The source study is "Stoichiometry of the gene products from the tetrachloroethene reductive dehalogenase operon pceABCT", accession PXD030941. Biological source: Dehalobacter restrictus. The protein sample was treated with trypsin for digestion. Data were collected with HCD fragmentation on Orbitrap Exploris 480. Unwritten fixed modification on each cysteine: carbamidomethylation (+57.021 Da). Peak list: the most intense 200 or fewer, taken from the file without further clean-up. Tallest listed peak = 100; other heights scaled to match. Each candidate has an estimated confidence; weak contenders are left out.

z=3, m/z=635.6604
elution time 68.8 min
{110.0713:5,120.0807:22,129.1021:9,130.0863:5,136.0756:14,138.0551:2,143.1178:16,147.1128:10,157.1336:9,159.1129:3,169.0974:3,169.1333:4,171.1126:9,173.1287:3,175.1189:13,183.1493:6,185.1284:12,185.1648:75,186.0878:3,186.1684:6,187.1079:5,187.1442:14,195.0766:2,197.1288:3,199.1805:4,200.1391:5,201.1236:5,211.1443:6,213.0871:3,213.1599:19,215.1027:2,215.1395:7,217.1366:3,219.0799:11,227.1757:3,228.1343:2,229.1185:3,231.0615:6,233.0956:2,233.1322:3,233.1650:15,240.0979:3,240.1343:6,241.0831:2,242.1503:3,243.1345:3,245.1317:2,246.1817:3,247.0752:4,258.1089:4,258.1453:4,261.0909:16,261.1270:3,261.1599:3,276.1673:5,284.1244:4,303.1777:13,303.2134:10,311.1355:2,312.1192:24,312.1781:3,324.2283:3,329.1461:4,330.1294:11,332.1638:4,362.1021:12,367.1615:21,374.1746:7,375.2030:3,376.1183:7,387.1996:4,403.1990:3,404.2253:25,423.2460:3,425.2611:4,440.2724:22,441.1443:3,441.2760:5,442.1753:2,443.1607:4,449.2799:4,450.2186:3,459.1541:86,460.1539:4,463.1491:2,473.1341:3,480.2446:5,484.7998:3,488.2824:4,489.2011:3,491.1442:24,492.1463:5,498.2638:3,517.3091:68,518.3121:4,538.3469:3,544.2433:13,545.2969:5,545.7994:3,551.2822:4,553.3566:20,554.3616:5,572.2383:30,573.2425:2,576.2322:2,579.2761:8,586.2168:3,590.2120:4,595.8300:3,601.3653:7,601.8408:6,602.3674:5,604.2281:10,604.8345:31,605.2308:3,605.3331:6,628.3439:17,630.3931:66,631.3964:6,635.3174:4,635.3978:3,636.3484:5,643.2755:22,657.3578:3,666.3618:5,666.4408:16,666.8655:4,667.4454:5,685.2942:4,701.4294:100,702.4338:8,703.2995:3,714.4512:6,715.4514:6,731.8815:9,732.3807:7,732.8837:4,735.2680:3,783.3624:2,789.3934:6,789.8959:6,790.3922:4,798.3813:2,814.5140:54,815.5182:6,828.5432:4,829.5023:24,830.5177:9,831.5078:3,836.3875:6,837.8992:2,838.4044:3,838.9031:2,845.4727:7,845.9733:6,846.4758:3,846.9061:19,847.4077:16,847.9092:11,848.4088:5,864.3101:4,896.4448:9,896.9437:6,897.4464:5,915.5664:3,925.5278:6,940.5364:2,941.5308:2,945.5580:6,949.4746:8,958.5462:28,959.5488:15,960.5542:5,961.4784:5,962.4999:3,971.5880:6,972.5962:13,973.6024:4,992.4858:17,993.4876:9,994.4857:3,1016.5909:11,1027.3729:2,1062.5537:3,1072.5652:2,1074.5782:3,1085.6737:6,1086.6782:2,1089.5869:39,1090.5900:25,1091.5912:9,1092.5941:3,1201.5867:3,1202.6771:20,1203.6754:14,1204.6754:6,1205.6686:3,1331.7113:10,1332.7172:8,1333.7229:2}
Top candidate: IVDDMELMEYLIHRK
Reliability: near certain
Modified residues: none
Theoretical neutral mass: 1903.9536 Da
Intensity explained: 35%
Bond coverage: 14 of 14
Precursor neutral mass: 1903.959 Da
Fragment ions: 110.0713 [immonium H]; 129.1021 [y1-H2O]; 130.0863 [y1-NH3]; 136.0756 [immonium Y]; 147.1128 [y1]; 185.1648 [a2]; 186.1684 [a2+i]; 213.1599 [b2]; 303.2134 [y2]; 330.1294 [VDD internal]; 362.1021 [DDM internal]; 374.1746 [MEL internal]; 376.1183 [DME internal]; 423.2460 [y3-NH3]; 440.2724 [y3]; 441.2760 [y3+i]; 489.2011 [DMEL internal]; 491.1442 [DDME internal]; 492.1463 [DDME internal+i]; 545.2969 [y8²⁺]; 545.7994 [y8²⁺+i]; 553.3566 [y4]; 554.3616 [y4+i]; 601.8408 [y9²⁺]; 657.3578 [y10-H2O²⁺]; 666.3618 [y10²⁺]; 666.4408 [y5]; 666.8655 [y10²⁺+i]; 667.4454 [y5+i]; 703.2995 [b6]; 731.8815 [y11²⁺]; 732.3807 [y11²⁺+i]; 732.8837 [y11²⁺+2i]; 789.3934 [y12²⁺]; 789.8959 [y12²⁺+i]; 790.3922 [y12²⁺+2i]; 829.5023 [y6]; 837.8992 [y13-H2O²⁺]; 838.4044 [y13-H2O²⁺+i]; 838.9031 [y13-H2O²⁺+2i]; 846.9061 [y13²⁺]; 847.4077 [y13²⁺+i]; 847.9092 [y13²⁺+2i]; 848.4088 [y13²⁺+3i]; 896.4448 [y14²⁺]; 896.9437 [y14²⁺+i]; 897.4464 [y14²⁺+2i]; 940.5364 [y7-H2O]; 958.5462 [y7]; 959.5488 [y7+i]; 960.5542 [y7+2i]; 1072.5652 [y8-NH3]; 1089.5869 [y8]; 1090.5900 [y8+i]; 1091.5912 [y8+2i]; 1092.5941 [y8+3i]; 1202.6771 [y9]; 1203.6754 [y9+i]; 1204.6754 [y9+2i]; 1205.6686 [y9+3i]; 1331.7113 [y10]; 1332.7172 [y10+i]; 1333.7229 [y10+2i]